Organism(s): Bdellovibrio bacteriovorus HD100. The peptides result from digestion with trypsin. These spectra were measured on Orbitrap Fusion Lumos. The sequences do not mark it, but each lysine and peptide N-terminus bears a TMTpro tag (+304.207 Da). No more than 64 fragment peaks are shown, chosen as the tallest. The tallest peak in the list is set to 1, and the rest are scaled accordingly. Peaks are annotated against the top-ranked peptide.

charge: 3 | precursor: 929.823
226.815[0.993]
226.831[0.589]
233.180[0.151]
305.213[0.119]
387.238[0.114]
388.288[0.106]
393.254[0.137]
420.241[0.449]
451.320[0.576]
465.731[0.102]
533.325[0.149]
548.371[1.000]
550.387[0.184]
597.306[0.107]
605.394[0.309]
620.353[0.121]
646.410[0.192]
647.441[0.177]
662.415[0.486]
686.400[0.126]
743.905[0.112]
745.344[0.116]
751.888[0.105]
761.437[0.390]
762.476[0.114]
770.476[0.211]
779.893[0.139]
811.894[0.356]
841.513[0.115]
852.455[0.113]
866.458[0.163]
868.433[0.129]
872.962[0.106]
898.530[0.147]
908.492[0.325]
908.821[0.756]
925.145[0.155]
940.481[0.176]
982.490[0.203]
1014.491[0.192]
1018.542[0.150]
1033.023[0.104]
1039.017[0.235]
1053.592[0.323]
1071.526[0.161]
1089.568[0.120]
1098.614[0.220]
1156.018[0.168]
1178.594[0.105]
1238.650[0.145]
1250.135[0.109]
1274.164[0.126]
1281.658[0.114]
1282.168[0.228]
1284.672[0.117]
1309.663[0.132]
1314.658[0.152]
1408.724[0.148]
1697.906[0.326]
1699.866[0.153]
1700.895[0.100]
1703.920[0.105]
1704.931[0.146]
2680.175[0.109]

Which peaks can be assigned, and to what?
y1	451.320
y2	548.371
y3	647.441
y4	762.476
b1	420.241
b7++	686.400
b8++	743.905
b10++	866.458
p-CH4SO+++	908.492
whole tag	305.213
p-CH4SO+++ 13C	908.821

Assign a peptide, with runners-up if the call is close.
DAYGEVKDNMFM[Oxidation]DVPK, probability 85%; or DAYGEVKDNM[Oxidation]FMDVPK, probability 10%
Further peaks fit a co-eluting peptide: DLLDEAGAGYVK (2+), giving b2 533.325, y2 550.387, b3 646.410, b4 761.437, y4 770.476, y5 841.513, y6 898.530, b7 1018.542, b8 1089.568, y8 1098.614, b10 1309.663, b11 1408.724